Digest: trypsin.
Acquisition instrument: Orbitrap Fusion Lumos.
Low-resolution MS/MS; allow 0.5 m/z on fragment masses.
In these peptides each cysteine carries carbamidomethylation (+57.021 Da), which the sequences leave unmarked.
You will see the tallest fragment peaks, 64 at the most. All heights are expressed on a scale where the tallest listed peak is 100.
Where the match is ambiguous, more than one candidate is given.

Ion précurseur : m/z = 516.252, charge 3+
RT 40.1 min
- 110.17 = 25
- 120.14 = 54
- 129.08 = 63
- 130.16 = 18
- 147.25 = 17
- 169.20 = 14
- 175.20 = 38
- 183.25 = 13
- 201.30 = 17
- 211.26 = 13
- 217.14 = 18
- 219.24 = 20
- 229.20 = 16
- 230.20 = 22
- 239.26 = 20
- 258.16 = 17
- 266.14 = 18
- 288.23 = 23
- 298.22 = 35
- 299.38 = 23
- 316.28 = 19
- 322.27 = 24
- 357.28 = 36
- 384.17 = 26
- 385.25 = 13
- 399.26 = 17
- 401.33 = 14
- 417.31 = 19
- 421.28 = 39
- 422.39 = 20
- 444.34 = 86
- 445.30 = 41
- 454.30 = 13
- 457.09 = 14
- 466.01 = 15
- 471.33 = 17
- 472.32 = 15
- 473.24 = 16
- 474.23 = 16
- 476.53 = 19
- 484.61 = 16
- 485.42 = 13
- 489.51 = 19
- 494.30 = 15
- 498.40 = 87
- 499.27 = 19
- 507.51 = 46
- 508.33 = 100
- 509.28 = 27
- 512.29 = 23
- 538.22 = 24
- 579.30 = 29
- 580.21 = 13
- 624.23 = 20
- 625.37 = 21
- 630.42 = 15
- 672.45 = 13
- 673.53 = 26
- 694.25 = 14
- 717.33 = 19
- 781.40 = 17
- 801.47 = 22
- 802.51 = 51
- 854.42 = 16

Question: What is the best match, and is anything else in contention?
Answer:
1. FVHQLDNNASVM[Oxidation]R, near certain, 99%

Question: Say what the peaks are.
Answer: y4 (508.33), F immonium (120.14), y3 (421.28), y1 (175.20), y5 (579.30), y4 13C (509.28), b3 (384.17), H immonium (110.17), y2 (322.27), b4 (512.29), b5 (625.37), a2 (219.24), b2-H2O (229.20), b7 (854.42), b4-H2O (494.30), y5 13C (580.21), y3^2 (211.26)

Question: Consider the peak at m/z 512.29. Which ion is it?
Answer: m/z: 512.29 | Ion: b4 | Description: the first 4 residues (FVHQ), charge 1+

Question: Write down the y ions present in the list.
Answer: y1, y2, y3, y4 and y5.

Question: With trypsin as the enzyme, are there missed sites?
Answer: It has none.

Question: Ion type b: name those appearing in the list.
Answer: b3, b4, b5 and b7.